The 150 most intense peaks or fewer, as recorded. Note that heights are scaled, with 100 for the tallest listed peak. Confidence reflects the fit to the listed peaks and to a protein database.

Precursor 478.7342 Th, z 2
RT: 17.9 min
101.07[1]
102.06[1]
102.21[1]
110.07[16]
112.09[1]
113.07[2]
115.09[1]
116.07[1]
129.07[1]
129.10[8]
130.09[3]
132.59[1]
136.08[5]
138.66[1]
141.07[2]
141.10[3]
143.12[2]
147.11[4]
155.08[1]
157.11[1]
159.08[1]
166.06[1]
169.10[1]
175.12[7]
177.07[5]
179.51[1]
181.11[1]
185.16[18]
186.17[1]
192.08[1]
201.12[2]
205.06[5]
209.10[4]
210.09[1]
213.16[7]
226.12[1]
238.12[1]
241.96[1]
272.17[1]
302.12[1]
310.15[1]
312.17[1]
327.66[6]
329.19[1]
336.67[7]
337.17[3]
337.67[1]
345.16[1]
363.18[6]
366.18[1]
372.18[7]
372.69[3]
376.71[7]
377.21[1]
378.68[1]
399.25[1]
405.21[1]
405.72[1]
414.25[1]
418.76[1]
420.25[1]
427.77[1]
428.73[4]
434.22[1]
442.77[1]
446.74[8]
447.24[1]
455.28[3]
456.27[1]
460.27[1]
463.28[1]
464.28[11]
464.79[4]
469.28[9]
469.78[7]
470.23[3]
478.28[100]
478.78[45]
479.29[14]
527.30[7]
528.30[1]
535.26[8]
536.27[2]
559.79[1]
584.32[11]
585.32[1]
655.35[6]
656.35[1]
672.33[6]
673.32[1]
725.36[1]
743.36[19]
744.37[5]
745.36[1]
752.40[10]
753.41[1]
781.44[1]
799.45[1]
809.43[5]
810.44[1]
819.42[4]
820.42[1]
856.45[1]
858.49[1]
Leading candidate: M[Oxidation]GPAGPTGPR (0.99)
Modifications: oxidation on M1
Formula: C39H65N13O13S
Source protein: Collagen alpha-1(IV) chain (COL4A1, P02462)
Residues: 1410-1419
Organism: Homo sapiens
Precursor neutral mass: 955.454 Da
Stretches of unproven order: P6-T7
Assigned peaks: 175.12 = y(1), 272.17 = y(2), 329.19 = y(3), 527.30 = y(5), 584.32 = y(6), 655.35 = y(7), 752.40 = y(8), 376.71 = y(8)(2+), 809.43 = y(9), 405.21 = y(9)(2+), 205.06 = b(2), 302.12 = b(3), 157.11 = y(1)-18, 312.17 = y(3)-17, 141.07 = b(2)-64, 238.12 = b(3)-64, 366.18 = b(5)-64, 177.07 = a(2), 446.74 = parent-64(2+), 470.23 = parent-17(2+), 226.12 = internal-GPA, 112.09 = immonium R-17, 377.21 = y(8)(2+) 13C, 447.24 = parent-64(2+) 13C, 528.30 = y(5) 13C, 585.32 = y(6) 13C, 656.35 = y(7) 13C

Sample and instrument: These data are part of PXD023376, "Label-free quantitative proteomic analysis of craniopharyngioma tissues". The specimen is from Homo sapiens. Label-free proteomic comparison of the two craniopharyngioma subtypes, adamantinomatous (ACP) and papillary (PCP), using frozen tumor tissue. Six ACP and six PCP tumors were each analysed by single-run LC-MS/MS to find subtype-associated protein changes. Frozen tumor tissue digested with trypsin; label-free nanoLC-MS/MS on Ultimate 3000 RSLC with EASY-Spray C18 50 cm column coupled to Q Exactive Plus, data-dependent top-15 HCD acquisition. Sample details: material: tumor tissue; clinical group: adamantinomatous craniopharyngioma. Protein cleavage by trypsin. Instrument: Q Exactive Plus; fragmentation: HCD.